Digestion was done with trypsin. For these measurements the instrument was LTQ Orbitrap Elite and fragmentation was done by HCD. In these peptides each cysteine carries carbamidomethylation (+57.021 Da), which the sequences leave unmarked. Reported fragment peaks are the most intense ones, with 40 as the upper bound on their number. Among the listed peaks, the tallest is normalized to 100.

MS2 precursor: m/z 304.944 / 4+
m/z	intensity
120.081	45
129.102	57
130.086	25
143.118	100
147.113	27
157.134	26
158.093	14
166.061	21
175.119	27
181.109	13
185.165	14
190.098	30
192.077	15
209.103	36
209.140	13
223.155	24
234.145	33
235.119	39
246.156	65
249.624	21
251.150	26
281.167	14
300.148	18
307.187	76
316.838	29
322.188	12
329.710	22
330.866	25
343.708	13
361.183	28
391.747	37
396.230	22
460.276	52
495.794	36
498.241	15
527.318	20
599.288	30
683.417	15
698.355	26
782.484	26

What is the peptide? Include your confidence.
LLAHVRPPVSK
Est. probability: 99%

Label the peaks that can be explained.
129.10 y1-H2O+ | 130.09 y1-NH3+ | 147.11 y1+ | 234.15 y2+ | 307.19 y8+++ | 322.19 internal LAH | 330.87 y9+++ | 391.75 y7++ | 460.28 y8++ | 495.79 y9++ | 527.32 y5+ | 683.42 y6+ | 782.48 y7+

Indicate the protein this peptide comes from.
ATP-dependent 6-phosphofructokinase, muscle type (Pfkm, P47857), residues 387 to 397.

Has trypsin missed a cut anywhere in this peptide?
Count: 0.

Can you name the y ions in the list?
y1, y2, y5, y6, y7, y8 and y9.

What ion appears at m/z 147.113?
Peak at m/z 147.113, assigned y1+: the last residue (K), charge 1+.